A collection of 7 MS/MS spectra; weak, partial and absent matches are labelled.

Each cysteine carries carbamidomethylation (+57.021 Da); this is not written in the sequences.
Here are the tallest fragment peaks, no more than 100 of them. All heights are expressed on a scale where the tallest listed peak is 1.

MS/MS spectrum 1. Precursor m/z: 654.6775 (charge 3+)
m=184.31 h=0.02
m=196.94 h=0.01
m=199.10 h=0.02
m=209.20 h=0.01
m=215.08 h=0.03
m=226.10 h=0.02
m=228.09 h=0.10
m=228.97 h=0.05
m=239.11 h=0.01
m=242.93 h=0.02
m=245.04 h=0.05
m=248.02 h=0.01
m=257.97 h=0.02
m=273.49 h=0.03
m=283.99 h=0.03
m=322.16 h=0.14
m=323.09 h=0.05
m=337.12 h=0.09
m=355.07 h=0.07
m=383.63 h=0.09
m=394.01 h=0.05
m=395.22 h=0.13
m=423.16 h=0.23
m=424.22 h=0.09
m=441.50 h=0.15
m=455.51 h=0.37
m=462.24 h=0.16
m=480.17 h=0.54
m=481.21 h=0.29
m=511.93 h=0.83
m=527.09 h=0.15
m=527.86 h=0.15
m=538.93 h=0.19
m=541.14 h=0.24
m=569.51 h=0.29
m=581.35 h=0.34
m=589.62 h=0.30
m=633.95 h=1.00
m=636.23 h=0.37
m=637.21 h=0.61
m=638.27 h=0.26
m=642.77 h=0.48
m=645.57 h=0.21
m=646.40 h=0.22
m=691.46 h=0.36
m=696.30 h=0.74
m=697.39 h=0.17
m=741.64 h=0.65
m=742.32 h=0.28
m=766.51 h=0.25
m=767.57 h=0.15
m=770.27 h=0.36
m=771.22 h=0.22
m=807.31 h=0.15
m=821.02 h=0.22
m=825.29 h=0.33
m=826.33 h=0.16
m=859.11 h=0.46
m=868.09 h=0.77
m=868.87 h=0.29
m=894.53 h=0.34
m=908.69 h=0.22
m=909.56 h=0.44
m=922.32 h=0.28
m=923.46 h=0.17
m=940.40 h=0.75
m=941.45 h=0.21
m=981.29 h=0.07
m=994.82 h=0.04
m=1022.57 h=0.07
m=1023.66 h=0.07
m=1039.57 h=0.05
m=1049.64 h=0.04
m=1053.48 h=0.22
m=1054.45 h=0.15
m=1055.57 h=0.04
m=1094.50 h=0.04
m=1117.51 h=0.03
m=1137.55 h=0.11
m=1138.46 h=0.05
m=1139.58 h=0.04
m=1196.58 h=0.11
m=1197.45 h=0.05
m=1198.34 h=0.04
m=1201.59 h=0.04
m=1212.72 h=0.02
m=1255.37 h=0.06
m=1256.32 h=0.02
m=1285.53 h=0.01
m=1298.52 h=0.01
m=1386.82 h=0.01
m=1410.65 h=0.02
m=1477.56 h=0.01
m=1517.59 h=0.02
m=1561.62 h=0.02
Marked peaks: 228.09 (b2), 322.16 (y2), 383.63 (b8(2+)), 423.16 (y3), 424.22 (y3 isotope), 455.51 (b9(2+)), 462.24 (y4-H2O), 480.17 (y4), 511.93 (b10(2+)), 527.09 (y9(2+)), 569.51 (b11(2+)), 581.35 (y5), 633.95 (b12(2+)), 646.40 (y11-H2O(2+)), 696.30 (y6), 697.39 (y6 isotope), 741.64 (y13(2+)), 742.32 (b14(2+)), 766.51 (b8), 767.57 (b8 isotope), 770.27 (b15(2+)), 807.31 (y7-H2O), 821.02 (b16(2+)), 825.29 (y7), 826.33 (y7 isotope), 868.09 (y16(2+)), 894.53 (b17(2+)), 909.56 (b9), 922.32 (y8-H2O), 923.46 (y8-H2O isotope), 940.40 (y8), 941.45 (y8 isotope), 1022.57 (b10), 1053.48 (y9), 1054.45 (y9 isotope), 1137.55 (b11), 1138.46 (b11 isotope), 1196.58 (y10), 1197.45 (y10 isotope)
Hits:
1. KVPGVTAIE[+14.0157]LDEDTGTFR	good, 90%

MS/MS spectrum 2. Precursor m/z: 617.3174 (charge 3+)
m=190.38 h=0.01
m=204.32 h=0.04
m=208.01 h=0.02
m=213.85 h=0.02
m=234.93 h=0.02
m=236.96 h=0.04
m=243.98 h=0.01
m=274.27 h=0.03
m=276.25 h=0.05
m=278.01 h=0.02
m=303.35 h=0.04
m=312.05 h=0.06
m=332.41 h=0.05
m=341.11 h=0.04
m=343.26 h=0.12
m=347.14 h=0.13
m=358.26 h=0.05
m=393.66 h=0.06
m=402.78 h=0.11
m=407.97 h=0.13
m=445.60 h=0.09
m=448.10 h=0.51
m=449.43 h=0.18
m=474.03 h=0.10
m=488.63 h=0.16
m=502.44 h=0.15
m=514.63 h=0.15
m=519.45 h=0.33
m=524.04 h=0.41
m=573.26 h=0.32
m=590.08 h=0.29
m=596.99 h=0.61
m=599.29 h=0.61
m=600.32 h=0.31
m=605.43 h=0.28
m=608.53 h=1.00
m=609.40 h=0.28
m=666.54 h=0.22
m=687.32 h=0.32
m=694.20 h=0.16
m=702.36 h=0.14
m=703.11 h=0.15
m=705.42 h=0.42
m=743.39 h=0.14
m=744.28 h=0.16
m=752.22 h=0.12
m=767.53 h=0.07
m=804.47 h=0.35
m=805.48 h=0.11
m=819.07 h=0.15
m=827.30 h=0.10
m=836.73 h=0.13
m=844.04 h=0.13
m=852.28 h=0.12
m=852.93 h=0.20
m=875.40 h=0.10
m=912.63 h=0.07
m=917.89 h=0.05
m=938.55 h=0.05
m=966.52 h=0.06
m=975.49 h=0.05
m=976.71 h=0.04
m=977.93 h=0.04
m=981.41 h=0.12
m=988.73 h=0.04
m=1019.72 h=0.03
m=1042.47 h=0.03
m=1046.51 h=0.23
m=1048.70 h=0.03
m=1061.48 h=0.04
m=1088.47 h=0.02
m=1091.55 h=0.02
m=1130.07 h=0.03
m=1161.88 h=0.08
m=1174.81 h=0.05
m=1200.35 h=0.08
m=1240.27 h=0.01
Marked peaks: 276.25 (y2), 343.26 (b3), 347.14 (y3), 402.78 (y8(2+)), 448.10 (y4), 488.63 (b9(2+)), 519.45 (y5), 524.04 (b10(2+)), 573.26 (b11(2+)), 590.08 (y6), 666.54 (b13(2+)), 687.32 (y7-H2O), 705.42 (y7), 743.39 (b15-H2O(2+)), 752.22 (b15(2+)), 804.47 (y8), 805.48 (y8 isotope), 852.28 (b17(2+)), 875.40 (y9), 975.49 (b9), 1046.51 (b10)
Hits:
1. TLKGE[+14.0157]TTTEAVDAATAEK	tentative, 45%
2. TLKGETTTE[+14.0157]AVDAATAEK	speculative, 35%
Same sequence; the site is what is uncertain.

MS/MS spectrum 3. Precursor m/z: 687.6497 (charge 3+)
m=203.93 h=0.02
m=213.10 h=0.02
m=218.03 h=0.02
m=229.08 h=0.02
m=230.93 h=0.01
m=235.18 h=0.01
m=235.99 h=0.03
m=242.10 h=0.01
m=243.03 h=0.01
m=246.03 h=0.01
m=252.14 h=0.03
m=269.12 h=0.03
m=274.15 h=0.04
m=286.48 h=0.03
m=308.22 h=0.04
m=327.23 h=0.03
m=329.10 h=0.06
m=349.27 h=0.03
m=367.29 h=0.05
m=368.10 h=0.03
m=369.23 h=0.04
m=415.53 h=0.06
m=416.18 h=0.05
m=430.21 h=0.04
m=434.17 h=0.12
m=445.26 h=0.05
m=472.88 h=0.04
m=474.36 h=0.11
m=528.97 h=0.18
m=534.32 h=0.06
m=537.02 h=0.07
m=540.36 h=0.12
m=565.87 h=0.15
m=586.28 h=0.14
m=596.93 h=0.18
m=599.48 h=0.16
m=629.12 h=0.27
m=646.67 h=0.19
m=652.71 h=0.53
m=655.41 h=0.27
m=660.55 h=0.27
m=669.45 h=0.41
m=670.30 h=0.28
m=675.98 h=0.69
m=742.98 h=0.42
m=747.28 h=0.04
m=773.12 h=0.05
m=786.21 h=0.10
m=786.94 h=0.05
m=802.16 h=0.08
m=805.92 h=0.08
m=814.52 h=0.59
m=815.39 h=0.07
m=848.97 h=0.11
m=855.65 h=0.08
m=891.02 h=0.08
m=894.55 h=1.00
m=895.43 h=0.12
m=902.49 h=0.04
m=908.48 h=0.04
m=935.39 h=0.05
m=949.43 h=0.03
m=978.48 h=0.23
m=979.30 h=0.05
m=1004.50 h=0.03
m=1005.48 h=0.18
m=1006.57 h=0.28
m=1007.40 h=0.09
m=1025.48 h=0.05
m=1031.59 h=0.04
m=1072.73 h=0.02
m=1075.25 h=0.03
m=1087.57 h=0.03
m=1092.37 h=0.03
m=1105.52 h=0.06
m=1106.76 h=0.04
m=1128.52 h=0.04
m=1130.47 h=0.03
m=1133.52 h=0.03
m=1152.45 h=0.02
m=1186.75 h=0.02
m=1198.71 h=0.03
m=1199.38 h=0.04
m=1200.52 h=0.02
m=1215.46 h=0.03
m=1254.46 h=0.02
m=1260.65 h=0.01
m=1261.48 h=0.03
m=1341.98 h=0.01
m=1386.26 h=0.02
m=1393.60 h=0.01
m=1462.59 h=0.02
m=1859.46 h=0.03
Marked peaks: 235.18 (b2), 274.15 (y3), 416.18 (y4-H2O), 434.17 (y4), 528.97 (b9(2+)), 596.93 (b16(3+)), 629.12 (b17(3+) or b11(2+)), 652.71 (b18(3+)), 675.98 (y6), 742.98 (b14(2+)), 747.28 (y7), 786.21 (y8-H2O), 814.52 (b15(2+)), 894.55 (b16(2+)), 978.48 (b18(2+)), 1005.48 (y10), 1152.45 (b10-H2O)
Hits:
1. HPHDIIDDINSGAVE[+14.0157]CPAS	good, 90%

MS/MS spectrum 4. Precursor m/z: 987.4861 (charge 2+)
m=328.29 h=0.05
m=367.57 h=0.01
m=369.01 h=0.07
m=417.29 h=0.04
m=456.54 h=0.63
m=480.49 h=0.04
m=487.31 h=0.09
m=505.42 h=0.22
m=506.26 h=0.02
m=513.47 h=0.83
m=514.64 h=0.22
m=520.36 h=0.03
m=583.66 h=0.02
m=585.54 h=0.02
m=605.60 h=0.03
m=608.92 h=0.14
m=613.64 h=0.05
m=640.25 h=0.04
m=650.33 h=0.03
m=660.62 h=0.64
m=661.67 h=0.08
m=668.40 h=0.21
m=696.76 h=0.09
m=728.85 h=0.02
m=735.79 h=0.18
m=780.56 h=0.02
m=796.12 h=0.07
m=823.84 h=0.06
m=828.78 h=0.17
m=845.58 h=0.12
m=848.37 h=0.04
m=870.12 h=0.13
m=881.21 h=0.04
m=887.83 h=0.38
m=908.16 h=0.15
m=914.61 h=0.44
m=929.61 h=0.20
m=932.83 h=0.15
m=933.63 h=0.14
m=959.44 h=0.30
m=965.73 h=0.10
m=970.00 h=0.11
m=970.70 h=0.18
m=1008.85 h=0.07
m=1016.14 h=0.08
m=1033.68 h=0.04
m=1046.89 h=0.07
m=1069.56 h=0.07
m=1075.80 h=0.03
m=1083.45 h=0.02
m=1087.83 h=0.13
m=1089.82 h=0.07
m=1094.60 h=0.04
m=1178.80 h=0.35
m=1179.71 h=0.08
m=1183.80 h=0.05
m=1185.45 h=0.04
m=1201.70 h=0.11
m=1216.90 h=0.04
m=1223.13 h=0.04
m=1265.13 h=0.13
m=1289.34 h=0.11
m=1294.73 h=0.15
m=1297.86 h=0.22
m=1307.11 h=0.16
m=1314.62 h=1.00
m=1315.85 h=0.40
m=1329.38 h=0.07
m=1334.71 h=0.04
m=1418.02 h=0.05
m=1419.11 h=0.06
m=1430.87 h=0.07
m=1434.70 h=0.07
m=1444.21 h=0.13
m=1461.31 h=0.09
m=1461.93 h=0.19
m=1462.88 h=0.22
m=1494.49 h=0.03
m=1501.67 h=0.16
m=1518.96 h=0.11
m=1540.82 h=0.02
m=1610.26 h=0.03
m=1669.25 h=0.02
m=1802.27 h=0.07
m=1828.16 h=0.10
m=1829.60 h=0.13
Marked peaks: 417.29 (b3-NH3), 456.54 (y4), 487.31 (b4-H2O), 505.42 (b4), 506.26 (b4 isotope), 513.47 (y5), 514.64 (y5 isotope), 650.33 (b5-H2O), 660.62 (y6), 661.67 (y6 isotope), 668.40 (b5), 735.79 (y12(2+)), 828.78 (y14(2+)), 887.83 (y8), 959.44 (b7), 1069.56 (b8-H2O), 1087.83 (b8), 1178.80 (y10), 1179.71 (y10 isotope), 1183.80 (b9-H2O), 1201.70 (b9), 1297.86 (b10-NH3), 1307.11 (y11), 1314.62 (b10), 1461.93 (b11), 1501.67 (b12-NH3), 1518.96 (b12), 1828.16 (b15)
Hits:
1. [+26.0157]-YEDAYQYQNIFGPLVK	good, 85%

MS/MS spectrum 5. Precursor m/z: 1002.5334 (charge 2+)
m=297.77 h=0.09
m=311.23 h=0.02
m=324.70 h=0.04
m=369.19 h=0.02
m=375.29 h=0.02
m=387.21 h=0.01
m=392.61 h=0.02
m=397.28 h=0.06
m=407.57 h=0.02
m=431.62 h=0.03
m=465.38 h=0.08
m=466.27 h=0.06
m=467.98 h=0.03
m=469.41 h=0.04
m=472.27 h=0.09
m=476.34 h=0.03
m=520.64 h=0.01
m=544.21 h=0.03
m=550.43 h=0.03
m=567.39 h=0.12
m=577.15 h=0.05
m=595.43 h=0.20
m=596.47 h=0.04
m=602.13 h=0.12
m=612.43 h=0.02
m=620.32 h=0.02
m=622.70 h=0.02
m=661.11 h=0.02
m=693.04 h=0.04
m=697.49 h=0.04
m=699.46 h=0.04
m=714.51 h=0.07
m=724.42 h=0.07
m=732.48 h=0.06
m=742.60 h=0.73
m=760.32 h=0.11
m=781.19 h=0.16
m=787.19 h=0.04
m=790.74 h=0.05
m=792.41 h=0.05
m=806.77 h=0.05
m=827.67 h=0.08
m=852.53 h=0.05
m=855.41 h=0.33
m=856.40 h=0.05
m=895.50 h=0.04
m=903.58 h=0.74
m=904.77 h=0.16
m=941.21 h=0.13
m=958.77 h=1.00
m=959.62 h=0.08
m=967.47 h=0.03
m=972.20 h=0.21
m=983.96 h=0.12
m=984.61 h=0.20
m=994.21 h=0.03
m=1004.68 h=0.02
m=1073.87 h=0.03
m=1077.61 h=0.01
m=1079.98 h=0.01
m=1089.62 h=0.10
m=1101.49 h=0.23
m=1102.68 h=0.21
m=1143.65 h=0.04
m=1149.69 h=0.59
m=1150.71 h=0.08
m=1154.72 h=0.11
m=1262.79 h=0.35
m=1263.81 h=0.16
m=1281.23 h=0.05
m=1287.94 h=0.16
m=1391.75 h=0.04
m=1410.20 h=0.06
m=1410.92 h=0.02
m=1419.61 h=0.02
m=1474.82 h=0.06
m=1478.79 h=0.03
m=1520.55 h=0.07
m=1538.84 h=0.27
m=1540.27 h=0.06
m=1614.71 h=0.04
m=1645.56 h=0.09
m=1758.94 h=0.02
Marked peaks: 465.38 (b4-NH3), 567.39 (a5), 595.43 (b5), 596.47 (b5 isotope), 714.51 (a6), 724.42 (b6-H2O), 742.60 (b6), 827.67 (a7), 855.41 (b7), 856.40 (b7 isotope), 903.58 (y8), 904.77 (y8 isotope), 941.21 (y16(2+)), 984.61 (b8-H2O or y9-H2O), 1101.49 (b9), 1149.69 (y10), 1150.71 (y10 isotope), 1262.79 (y11), 1263.81 (y11 isotope), 1538.84 (b13), 1758.94 (b15)
Hits:
1. [+26.0157]-PDENIFLFVPNLIGYAR	good, 90%

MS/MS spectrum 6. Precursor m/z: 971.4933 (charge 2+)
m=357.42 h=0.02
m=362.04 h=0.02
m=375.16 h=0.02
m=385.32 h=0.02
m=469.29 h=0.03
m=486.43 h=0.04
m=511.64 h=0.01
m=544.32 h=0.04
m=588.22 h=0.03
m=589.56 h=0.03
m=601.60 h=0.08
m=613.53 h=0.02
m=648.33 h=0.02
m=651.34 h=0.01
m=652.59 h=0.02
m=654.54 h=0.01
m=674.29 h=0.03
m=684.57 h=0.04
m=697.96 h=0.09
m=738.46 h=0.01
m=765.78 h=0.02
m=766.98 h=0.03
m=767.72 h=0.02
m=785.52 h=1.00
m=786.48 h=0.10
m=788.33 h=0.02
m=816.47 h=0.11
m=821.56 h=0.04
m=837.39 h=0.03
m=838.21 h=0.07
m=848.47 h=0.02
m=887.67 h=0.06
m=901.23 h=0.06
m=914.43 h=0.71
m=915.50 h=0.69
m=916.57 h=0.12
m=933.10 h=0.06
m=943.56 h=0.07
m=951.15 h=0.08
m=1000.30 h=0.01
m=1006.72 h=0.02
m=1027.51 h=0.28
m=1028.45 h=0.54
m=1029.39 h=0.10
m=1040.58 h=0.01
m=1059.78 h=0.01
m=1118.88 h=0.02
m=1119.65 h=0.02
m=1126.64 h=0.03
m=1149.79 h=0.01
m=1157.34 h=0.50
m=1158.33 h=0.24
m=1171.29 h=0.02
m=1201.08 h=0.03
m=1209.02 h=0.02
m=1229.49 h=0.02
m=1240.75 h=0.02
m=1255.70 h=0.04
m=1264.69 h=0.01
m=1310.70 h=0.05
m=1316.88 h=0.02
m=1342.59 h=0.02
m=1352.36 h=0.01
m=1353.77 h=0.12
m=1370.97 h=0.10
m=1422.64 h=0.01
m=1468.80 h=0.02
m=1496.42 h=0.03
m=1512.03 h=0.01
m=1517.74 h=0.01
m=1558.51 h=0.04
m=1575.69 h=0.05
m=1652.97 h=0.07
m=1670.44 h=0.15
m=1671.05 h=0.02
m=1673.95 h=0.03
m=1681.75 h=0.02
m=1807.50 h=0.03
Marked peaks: 385.32 (y3), 469.29 (y4-NH3), 486.43 (y4), 544.32 (a5), 785.52 (y7), 786.48 (y7 isotope), 788.33 (a7), 816.47 (b7), 837.39 (y15(2+)), 914.43 (y8), 1027.51 (y9), 1028.45 (b9), 1029.39 (b9 isotope), 1126.64 (y10), 1157.34 (b10), 1158.33 (b10 isotope), 1255.70 (y11), 1353.77 (y12-NH3), 1370.97 (y12), 1652.97 (b15-H2O), 1671.05 (b15), 1673.95 (y15)
Hits:
1. [+26.0157]-IEFGVDEVIEPSDTLPR	good, 90%

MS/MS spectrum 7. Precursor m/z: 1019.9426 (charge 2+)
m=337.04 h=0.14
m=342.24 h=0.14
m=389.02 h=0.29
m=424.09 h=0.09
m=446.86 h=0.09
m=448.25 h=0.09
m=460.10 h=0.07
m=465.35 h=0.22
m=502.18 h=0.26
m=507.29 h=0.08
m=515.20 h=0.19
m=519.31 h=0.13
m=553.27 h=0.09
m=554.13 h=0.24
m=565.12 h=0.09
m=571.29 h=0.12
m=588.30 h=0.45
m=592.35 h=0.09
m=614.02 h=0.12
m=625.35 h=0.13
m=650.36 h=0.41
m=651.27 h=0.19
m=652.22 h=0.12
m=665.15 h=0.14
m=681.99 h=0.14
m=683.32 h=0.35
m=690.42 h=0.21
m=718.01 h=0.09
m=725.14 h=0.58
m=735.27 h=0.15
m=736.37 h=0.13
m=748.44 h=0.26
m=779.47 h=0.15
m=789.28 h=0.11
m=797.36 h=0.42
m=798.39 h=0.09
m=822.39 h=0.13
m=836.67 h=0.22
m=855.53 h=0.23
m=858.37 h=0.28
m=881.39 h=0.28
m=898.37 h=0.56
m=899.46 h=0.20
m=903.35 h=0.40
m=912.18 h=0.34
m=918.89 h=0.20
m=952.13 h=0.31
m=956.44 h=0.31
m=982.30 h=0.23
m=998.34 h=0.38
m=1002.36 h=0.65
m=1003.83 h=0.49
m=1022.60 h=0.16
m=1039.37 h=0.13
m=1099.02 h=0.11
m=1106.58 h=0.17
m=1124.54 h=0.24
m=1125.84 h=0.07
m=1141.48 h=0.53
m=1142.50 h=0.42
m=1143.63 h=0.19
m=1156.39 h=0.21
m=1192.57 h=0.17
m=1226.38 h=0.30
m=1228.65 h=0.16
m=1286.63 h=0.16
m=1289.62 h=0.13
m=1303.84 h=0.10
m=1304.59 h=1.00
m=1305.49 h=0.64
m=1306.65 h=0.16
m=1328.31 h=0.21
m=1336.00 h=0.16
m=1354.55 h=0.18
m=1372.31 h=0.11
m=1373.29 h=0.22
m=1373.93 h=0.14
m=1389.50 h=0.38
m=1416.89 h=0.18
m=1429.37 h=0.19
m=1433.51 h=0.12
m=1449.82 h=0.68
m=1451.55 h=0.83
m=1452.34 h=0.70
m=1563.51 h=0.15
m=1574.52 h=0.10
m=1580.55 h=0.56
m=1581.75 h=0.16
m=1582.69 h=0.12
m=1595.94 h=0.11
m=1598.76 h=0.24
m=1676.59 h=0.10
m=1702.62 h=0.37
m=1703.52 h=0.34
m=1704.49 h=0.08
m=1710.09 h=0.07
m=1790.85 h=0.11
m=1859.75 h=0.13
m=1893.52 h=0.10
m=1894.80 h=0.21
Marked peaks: 337.04 (y2), 465.35 (y3), 507.29 (y8(2+)), 571.29 (y9(2+) or b5-NH3), 588.30 (b5), 650.36 (y5), 651.27 (y5 isotope), 735.27 (b6), 797.36 (y6), 798.39 (y6 isotope), 881.39 (y7-NH3 or b7-NH3), 898.37 (y7), 899.46 (y7 isotope), 912.18 (y14(2+)), 1141.48 (y9), 1142.50 (y9 isotope), 1304.59 (y10), 1305.49 (y10 isotope), 1389.50 (b11), 1451.55 (y11), 1574.52 (b13), 1580.55 (y12), 1702.62 (b14), 1703.52 (b14 isotope)
Hits:
1. SENQEFYQDTFGQQW[+3.9949]K	good, 90%

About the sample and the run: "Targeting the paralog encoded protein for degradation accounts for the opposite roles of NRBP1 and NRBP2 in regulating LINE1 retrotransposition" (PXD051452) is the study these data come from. The analysed material came from Homo sapiens. The study asks how the paralogous pseudokinases NRBP1 and NRBP2 regulate LINE1 retrotransposition. Endogenous NRBP1/2 was immunoprecipitated from MCF-7 cells with an antibody recognising both proteins and compared with a normal rabbit IgG control, in three replicates, to define the interactome. Proteins were digested with trypsin. Fragments were measured at unit resolution, so match them within 0.5 m/z.